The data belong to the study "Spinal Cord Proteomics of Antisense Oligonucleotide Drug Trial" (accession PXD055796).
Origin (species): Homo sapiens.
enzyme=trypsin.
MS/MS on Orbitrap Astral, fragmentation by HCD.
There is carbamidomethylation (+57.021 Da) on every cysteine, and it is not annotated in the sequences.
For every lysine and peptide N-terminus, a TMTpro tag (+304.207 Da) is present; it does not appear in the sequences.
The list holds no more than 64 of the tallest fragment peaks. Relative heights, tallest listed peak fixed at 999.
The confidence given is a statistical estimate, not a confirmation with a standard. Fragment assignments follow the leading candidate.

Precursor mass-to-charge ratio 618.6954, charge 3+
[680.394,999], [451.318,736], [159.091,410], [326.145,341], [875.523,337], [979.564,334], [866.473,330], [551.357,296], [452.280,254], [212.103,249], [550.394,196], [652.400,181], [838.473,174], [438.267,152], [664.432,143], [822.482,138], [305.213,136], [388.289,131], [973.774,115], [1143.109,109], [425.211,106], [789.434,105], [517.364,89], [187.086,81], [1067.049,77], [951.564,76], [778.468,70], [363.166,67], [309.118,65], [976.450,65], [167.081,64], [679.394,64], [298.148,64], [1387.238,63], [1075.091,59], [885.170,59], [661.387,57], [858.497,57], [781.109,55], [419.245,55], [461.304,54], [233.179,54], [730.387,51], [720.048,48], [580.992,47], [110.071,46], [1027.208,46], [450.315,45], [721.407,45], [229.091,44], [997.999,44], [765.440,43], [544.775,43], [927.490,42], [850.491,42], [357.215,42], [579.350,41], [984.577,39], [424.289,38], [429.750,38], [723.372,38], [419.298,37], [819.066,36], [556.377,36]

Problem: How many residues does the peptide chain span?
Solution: Residues: 10.

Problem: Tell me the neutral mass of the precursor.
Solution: Using (m/z − 1.00728) × 3, the mass is 1853.064 Da.

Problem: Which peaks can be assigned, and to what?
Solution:
y1	451.318
y2	550.394
y3	664.432
y4	778.468
y5	875.523
y5(2+)	438.267
b1	452.280
b2	551.357
b3	680.394
b4	866.473
b5	979.564
y5-NH3	858.497
y5-NH3(2+)	429.750
a1	424.289
a3	652.400
a4	838.473
a5	951.564
int. PN	212.103
int. NN	229.091
int. PNN	326.145
imm. W	159.091
whole tag	305.213

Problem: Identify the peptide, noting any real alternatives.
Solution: FVEWIPNNVK
Probability correct: 99%